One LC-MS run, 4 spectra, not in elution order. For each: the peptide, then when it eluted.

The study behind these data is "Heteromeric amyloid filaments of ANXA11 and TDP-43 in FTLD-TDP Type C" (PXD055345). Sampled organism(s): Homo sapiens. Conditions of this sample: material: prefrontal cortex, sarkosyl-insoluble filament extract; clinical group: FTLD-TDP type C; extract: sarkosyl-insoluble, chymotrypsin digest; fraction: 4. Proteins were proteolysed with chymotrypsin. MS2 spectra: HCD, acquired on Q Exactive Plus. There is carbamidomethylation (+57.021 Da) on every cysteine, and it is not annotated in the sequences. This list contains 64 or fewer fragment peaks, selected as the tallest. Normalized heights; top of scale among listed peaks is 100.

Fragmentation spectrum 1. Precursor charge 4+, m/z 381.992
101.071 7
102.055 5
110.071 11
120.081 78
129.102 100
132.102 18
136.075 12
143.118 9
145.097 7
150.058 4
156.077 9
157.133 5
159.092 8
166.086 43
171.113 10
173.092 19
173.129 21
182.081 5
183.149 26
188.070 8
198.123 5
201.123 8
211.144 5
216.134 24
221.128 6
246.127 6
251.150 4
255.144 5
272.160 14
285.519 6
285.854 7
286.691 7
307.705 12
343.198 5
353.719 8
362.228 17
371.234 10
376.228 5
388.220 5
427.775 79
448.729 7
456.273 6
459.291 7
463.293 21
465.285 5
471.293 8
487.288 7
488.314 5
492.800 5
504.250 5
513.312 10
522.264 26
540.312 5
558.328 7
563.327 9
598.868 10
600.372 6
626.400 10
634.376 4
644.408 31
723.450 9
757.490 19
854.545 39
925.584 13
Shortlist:
#1 ISKTAVAPIERVKL	near certain
Fragment matches: 102.055 = imm E; 132.102 = y1; 173.129 = a2; 201.123 = b2; 251.150 = b5^2+; 272.160 = int(TAV); 285.519 = y7^3+; 285.854 = y7^3+ 13C; 343.198 = int(TAVA); 353.719 = y13^4+; 388.220 = int(SKTA); 427.775 = y7^2+; 463.293 = y8^2+; 465.285 = b13^3+; 471.293 = y13^3+; 513.312 = int(ERVK); 598.868 = y11^2+; 600.372 = b6; 626.400 = y5-H2O; 644.408 = y5; 723.450 = int(PIERVK); 757.490 = y6; 854.545 = y7; 925.584 = y8
Retention time: 60.2 min

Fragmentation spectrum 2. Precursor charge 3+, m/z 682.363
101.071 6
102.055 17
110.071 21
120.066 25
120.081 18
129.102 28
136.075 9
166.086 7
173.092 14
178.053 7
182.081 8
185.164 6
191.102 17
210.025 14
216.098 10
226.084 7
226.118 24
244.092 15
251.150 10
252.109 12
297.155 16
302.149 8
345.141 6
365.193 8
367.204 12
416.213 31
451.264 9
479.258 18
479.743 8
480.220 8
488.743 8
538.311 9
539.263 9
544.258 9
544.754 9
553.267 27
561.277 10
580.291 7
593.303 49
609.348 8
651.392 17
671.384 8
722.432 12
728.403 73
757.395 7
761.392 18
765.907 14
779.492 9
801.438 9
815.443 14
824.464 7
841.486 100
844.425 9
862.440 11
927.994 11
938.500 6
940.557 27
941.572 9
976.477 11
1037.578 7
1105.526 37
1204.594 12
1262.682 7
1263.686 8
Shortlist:
#1 IDIHNPATNEVIGRVPQAT	near certain
Fragment matches: 101.071 = imm Q; 102.055 = y1-H2O; 110.071 = imm H; 120.066 = y1; 173.092 = y2-H2O; 191.102 = y2; 216.098 = int(TN); 226.084 = int(NE-H2O); 226.118 = int(PQ); 244.092 = int(NE); 251.150 = int(IH); 252.109 = int(HN); 297.155 = b5^2+; 345.141 = int(TNE); 365.193 = int(IHN); 416.213 = y4; 451.264 = a4; 479.258 = b4; 479.743 = b9-H2O^2+; 480.220 = int(DIHN); 488.743 = b9^2+; 544.258 = b10-H2O^2+; 544.754 = b10-NH3^2+; 553.267 = b10^2+; 593.303 = b5; 671.384 = y6; 728.403 = y7; 757.395 = b14-NH3^2+; 761.392 = b7; 765.907 = b14^2+; 815.443 = b15^2+; 824.464 = y8-NH3; 841.486 = y8; 844.425 = b8-H2O; 862.440 = b8; 927.994 = b17^2+; 940.557 = y9; 976.477 = b9; 1105.526 = b10; 1204.594 = b11
Retention time: 75.6 min

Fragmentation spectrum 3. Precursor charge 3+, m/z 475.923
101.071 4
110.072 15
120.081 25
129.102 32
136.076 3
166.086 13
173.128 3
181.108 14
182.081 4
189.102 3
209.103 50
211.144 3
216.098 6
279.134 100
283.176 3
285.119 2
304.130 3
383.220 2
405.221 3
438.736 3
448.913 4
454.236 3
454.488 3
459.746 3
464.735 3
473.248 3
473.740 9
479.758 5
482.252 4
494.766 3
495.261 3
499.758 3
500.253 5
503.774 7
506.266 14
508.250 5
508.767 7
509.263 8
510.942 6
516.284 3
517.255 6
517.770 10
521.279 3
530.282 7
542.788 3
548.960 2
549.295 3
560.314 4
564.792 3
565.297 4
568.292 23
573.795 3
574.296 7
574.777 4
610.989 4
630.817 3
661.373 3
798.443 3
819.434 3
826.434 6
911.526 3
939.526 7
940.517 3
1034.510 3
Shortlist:
#1 HAPGKGLSQSALPY	near certain
Fragment matches: 101.071 = imm Q; 110.072 = imm H; 136.076 = imm Y; 181.108 = a2; 182.081 = y1; 209.103 = b2; 211.144 = int(LP); 216.098 = int(SQ); 279.134 = y2; 283.176 = int(PGK); 438.736 = b9^2+; 473.248 = b10-H2O^2+; 473.740 = b10-NH3^2+; 482.252 = b10^2+; 508.767 = b11-H2O^2+; 509.263 = b11-NH3^2+; 517.770 = b11^2+; 530.282 = b6-H2O; 661.373 = b7
Retention time: 48.5 min

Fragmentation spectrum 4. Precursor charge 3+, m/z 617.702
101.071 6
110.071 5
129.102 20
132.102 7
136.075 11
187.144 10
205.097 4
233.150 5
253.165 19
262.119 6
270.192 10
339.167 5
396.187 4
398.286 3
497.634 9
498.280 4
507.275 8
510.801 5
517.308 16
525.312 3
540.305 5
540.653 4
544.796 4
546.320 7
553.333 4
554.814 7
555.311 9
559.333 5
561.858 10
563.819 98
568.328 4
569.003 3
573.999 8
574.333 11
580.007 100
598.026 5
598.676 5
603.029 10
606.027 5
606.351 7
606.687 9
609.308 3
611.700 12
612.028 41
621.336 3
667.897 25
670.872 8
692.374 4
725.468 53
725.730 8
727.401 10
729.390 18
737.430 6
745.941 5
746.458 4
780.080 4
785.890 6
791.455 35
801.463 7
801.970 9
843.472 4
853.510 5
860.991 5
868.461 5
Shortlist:
#1 IRKIVDQIRPDRQTL	near certain
Fragment matches: 101.071 = imm Q; 132.102 = y1; 233.150 = y2; 253.165 = b2-NH3; 270.192 = b2; 398.286 = b3; 517.308 = y4; 554.814 = y9-H2O^2+; 555.311 = y9-NH3^2+; 561.858 = b9^2+; 563.819 = y9^2+; 580.007 = y14^3+; 611.700 = parent-H2O^3+; 612.028 = parent-NH3^3+; 621.336 = y10^2+; 667.897 = b11^2+; 670.872 = y11^2+; 725.468 = b6; 727.401 = y12^2+; 729.390 = y6; 737.430 = b12-NH3^2+; 745.941 = b12^2+; 791.455 = y13^2+; 801.463 = b13-NH3^2+; 801.970 = b13-NH3^2+ 13C; 853.510 = b7; 860.991 = y14-NH3^2+; 868.461 = y7-NH3
Retention time: 49.5 min